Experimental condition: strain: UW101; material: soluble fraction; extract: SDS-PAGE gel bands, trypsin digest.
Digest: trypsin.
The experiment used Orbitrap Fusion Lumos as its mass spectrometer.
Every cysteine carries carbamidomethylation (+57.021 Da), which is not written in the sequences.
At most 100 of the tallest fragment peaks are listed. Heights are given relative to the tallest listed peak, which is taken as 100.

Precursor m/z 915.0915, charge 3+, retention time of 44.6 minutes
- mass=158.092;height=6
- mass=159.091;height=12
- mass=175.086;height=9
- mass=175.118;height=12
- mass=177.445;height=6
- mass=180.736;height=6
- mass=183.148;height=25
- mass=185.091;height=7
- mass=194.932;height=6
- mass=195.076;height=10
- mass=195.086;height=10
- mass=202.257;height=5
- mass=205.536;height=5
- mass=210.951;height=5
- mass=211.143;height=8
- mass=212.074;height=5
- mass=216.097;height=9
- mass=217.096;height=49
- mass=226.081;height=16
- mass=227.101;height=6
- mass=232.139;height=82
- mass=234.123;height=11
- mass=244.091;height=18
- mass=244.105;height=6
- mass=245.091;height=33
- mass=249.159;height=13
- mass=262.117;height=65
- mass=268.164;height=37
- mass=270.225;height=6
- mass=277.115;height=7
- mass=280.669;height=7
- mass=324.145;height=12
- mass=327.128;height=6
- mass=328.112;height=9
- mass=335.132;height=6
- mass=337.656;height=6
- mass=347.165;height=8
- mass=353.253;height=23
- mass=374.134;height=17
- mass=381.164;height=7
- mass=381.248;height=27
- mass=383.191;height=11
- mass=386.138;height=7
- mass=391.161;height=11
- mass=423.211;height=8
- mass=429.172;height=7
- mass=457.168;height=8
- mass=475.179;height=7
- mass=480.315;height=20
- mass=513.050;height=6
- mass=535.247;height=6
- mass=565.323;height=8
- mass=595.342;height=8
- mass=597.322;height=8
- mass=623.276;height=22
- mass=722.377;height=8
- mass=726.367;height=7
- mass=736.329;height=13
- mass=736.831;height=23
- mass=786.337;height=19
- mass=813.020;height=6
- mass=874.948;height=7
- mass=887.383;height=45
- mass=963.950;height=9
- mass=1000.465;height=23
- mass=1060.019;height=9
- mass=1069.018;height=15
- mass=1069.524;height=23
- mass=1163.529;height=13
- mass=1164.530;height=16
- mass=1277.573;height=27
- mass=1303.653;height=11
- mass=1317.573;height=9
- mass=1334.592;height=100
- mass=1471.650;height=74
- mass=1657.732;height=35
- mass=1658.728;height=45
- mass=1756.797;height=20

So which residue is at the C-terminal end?
Arginine (R).

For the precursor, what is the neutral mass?
The expression (m/z − 1.00728) × 3 evaluates to 2742.253 Da.

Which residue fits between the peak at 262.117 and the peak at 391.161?
A gap of 129.044 fits glutamate (E), residue mass 129.043.

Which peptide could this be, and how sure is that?
FNETDPLGIVWHGNYITYFEDGR
Confidence: 99%

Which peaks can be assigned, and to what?
m/z 1334.592: y11
m/z 232.139: y2
m/z 1471.650: y12
m/z 262.117: b2
m/z 1658.728: y13 M+1
m/z 887.383: y7
m/z 268.164: int PLG
m/z 1657.732: y13
m/z 245.091: b2-NH3
m/z 381.248: int PLGI
m/z 1277.573: y10
m/z 183.148: int PL-CO
m/z 1069.524: y18^2 M+1
m/z 1000.465: y8
m/z 623.276: y5
m/z 480.315: int PLGIV
m/z 1756.797: y14
m/z 786.337: y6
m/z 244.091: int NE
m/z 374.134: b3-NH3
m/z 1164.530: y9 M+1
m/z 226.081: int NE-H2O
m/z 1069.018: y18^2
m/z 736.329: y12^2
m/z 1163.529: y9
m/z 159.091: immonium W
m/z 175.118: y1
m/z 324.145: int WH
m/z 391.161: b3
m/z 383.191: int DPLG
m/z 234.123: a2
m/z 195.086: int HG
m/z 963.950: y16^2
m/z 216.097: int NE-CO
m/z 1317.573: y11-NH3
m/z 1060.019: y18-H2O^2
m/z 423.211: int VWH
m/z 211.143: int PL
m/z 347.165: y3
m/z 381.164: int WHG
m/z 475.179: b4-NH3
m/z 277.115: int FE
m/z 335.132: int GNY
m/z 244.105: b2-H2O
m/z 158.092: y1-NH3

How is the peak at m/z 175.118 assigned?
m/z 175.118 is labelled y1, which refers to the last residue (R), charge 1+.

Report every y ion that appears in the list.
y1, y2, y3, y5, y6, y7, y8, y9, y10, y11, y12, y13, y14, y16 and y18.

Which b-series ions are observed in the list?
b2 and b3.